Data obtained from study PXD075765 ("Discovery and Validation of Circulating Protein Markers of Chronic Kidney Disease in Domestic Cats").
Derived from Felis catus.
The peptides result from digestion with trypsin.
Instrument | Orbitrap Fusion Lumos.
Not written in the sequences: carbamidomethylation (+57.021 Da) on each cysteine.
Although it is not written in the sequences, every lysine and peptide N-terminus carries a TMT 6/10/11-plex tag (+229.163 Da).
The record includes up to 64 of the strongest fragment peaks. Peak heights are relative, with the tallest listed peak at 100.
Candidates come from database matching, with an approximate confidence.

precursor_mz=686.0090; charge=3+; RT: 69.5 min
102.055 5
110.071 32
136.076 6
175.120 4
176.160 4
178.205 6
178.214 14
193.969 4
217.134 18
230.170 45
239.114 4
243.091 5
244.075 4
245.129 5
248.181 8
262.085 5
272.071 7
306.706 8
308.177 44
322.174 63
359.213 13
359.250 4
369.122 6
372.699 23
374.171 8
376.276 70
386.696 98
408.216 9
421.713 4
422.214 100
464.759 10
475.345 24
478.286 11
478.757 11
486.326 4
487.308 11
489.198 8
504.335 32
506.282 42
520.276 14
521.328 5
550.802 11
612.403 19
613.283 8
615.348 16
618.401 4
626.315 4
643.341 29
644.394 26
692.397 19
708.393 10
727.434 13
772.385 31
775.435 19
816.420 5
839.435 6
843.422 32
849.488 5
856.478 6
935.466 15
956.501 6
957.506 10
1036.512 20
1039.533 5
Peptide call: EFHEAITCM(ox)GMQK (0.75); or EFHEAITCMGM(ox)QK (0.20)
Positional isomers that this scan does not fully resolve.
Assigned peaks under the best match: 376.276 (y1) | 504.335 (y2) | 692.397 (y4) | 839.435 (y5) | 359.213 (b1) | 506.282 (b2) | 643.341 (b3) | 322.174 (b3²⁺) | 772.385 (b4) | 386.696 (b4²⁺) | 843.422 (b5) | 422.214 (b5²⁺) | 956.501 (b6) | 478.757 (b6²⁺) | 359.250 (y1-NH3) | 486.326 (y2-H2O) | 487.308 (y2-NH3) | 775.435 (y5-CH4SO) | 935.466 (y6-CH4SO) | 1036.512 (y7-CH4SO) | 1039.533 (b7-H2O) | 520.276 (b7-H2O²⁺) | 478.286 (a2) | 615.348 (a3) | 244.075 (int. TC-H2O) | 262.085 (int. TC) | 102.055 (imm(E)) | 110.071 (imm(H)) | 230.170 (tag ion)